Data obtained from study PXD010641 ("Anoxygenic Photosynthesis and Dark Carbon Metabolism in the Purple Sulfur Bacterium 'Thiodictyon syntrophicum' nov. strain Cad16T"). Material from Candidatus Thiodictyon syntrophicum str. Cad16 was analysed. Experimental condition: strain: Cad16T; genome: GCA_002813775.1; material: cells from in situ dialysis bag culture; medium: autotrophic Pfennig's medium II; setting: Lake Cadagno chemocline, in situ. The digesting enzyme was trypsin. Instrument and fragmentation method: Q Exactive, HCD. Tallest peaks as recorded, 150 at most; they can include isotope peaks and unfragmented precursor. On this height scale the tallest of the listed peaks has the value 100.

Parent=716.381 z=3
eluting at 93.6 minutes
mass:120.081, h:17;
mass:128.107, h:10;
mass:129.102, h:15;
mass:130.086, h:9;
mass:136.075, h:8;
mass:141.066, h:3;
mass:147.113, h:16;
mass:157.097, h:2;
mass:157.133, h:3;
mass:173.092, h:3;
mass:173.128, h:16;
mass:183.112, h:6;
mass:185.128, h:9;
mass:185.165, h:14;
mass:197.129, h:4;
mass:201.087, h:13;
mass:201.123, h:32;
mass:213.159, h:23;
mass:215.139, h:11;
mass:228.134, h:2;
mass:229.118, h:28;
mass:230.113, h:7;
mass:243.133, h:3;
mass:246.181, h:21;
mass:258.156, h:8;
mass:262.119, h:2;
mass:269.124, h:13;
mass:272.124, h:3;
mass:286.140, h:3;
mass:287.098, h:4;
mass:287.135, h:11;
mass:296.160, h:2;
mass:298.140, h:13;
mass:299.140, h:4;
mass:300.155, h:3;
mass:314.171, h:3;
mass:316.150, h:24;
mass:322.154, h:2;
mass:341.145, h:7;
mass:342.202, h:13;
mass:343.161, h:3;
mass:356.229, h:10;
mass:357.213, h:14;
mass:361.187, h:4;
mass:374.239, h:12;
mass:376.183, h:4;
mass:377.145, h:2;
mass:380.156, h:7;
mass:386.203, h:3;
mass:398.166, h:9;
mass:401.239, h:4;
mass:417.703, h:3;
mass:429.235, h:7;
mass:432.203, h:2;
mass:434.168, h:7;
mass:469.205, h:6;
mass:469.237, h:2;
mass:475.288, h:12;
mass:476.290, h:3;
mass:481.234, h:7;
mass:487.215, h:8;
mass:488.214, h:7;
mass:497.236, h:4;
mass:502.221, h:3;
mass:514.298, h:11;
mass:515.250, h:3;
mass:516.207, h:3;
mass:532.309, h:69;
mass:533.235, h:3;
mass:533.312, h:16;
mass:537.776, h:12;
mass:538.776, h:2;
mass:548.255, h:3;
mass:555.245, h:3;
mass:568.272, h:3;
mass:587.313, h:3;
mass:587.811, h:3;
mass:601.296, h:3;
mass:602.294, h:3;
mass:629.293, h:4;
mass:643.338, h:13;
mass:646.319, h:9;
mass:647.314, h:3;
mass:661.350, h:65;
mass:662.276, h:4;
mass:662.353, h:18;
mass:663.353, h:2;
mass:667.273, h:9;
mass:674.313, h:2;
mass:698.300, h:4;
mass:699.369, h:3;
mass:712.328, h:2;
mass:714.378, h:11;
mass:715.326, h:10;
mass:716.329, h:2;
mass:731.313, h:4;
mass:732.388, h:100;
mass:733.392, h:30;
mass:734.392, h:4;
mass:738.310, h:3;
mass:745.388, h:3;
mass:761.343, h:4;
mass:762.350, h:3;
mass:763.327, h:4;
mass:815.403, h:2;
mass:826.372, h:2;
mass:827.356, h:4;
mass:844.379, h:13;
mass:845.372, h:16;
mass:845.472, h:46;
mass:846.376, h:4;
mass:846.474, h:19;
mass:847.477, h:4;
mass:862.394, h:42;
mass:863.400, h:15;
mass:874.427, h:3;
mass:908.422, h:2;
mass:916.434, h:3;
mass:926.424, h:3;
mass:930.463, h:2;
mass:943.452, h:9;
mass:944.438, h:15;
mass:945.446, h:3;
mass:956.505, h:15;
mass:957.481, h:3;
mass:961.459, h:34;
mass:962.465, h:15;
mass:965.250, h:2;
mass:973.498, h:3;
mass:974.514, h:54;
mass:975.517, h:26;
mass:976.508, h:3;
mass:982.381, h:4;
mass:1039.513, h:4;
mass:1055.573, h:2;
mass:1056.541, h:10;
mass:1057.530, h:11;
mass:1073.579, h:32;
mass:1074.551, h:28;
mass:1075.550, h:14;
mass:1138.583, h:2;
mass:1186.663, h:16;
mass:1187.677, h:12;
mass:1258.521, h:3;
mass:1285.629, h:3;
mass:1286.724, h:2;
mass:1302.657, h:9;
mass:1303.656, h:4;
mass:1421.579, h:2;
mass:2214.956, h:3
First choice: VTDLGDNFVLVEIAEGTQVK
ID confidence: very strong, 99%
Not ruled out: n/a
PTMs: none
Formula: C95H155N23O33
Share of listed intensity explained: 81%
Cleavages seen: 15 of 19
Source protein: Sec translocon accessory complex subunit YajC (THSYN_28340, A0A2K8UG04)
Species: Candidatus Thiodictyon
Measured neutral mass: 2146.121 Da
Assignments: y1+ = 147.11, y2+ = 246.18, y3+ = 374.24, y4+ = 475.29, y5+ = 532.31, y6+ = 661.35, y7+ = 732.39, y8+ = 845.47, y9+ = 974.51, y10+ = 1073.58, y11+ = 1186.66, b2+ = 201.12, b3+ = 316.15, b4+ = 429.24, b8+ = 862.39, b9+ = 961.46, b10+ = 1074.55, b12+ = 1302.66, y1-H2O+ = 129.10, y1-NH3+ = 130.09, y3-H2O+ = 356.23, y3-NH3+ = 357.21, y5-H2O+ = 514.30, y6-H2O+ = 643.34, y7-H2O+ = 714.38, y9-H2O+ = 956.51, y9-NH3+ = 957.48, y10-H2O+ = 1055.57, b2-H2O+ = 183.11, b3-H2O+ = 298.14, b7-NH3+ = 698.30, b8-H2O+ = 844.38, b8-NH3+ = 845.37, b9-H2O+ = 943.45, b9-NH3+ = 944.44, b10-H2O+ = 1056.54, b12-NH3+ = 1285.63, a2+ = 173.13, a4+ = 401.24, int IA-CO = 157.13, int AE-CO = 173.09, int IA = 185.13, int VL-CO = 185.17, int AE = 201.09, int VL = 213.16, int EI-CO = 215.14, int QV = 228.13, int DL = 229.12, int TQ = 230.11, int EI = 243.13, int NF = 262.12, int GTQ-H2O = 269.12, int DLG = 286.14, int GDN = 287.10, int GTQ = 287.14, int EIA-H2O = 296.16, int EIA = 314.17, int LVE = 342.20, int NFV = 361.19, int DNF = 377.15, int GTQV = 386.20, int GDNF = 434.17, immonium F = 120.08, y4+ M+1 = 476.29, y5+ M+1 = 533.31, y6+ M+1 = 662.35, y6+ M+2 = 663.35, y7+ M+1 = 733.39, y7+ M+2 = 734.39, b8-NH3+ M+1 = 846.38, y8+ M+1 = 846.47, y8+ M+2 = 847.48, b8+ M+1 = 863.40, b9-NH3+ M+1 = 945.45, b9+ M+1 = 962.47, y9+ M+1 = 975.52, b10+ M+1 = 1075.55, y11+ M+1 = 1187.68, b12+ M+1 = 1303.66